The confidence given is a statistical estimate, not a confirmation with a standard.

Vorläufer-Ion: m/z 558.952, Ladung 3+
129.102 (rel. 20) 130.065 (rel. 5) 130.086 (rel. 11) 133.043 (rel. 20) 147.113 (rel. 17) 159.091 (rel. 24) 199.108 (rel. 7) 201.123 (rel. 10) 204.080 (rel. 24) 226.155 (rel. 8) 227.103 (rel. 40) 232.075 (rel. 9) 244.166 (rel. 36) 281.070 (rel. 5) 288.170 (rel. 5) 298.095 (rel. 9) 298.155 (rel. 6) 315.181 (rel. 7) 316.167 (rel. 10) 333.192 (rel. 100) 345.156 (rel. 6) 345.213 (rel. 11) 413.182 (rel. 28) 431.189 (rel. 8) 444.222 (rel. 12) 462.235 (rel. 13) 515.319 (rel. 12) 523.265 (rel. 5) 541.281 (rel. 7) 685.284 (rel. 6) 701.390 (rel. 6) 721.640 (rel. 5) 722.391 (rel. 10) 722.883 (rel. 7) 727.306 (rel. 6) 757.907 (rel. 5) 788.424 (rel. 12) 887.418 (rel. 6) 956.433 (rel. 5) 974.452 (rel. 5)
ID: C[+57.0215]ANGRQTVSWAVTPK (confidence 0.99)
PTMs: carbamidomethylation on C1 | Formula: C71H115N23O22S | Monoisotopic mass: 1673.8308 Da | Bonds covered: 8 of 14 | Precursor neutral mass: 1673.834 Da | Peptide ends: one end was not made by the enzyme | Stretches of unproven order: N3-V8, A11-V12
Labelled peaks: 147.113 -> y1 +K; 244.166 -> y2 +P; 345.213 -> y3 +T; 515.319 -> y5 +AV; 788.424 -> y7 +SW; 722.391 -> y13++; 757.907 -> y14++ +A; 232.075 -> b2 +C[+57.0215]A; 887.418 -> b8; 974.452 -> b9 +S; 129.102 -> y1-H2O; 130.086 -> y1-NH3; 226.155 -> y2-H2O; 956.433 -> b9-H2O; 133.043 -> a1; 204.080 -> a2; 345.156 -> internal SWA; 444.222 -> internal VSWA; 159.091 -> imm W

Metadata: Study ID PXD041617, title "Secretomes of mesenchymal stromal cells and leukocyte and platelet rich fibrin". Sampled organism(s): Homo sapiens. The proteins were cleaved with trypsin. Fragmentation was carried out by HCD, with LTQ Orbitrap Elite as the instrument.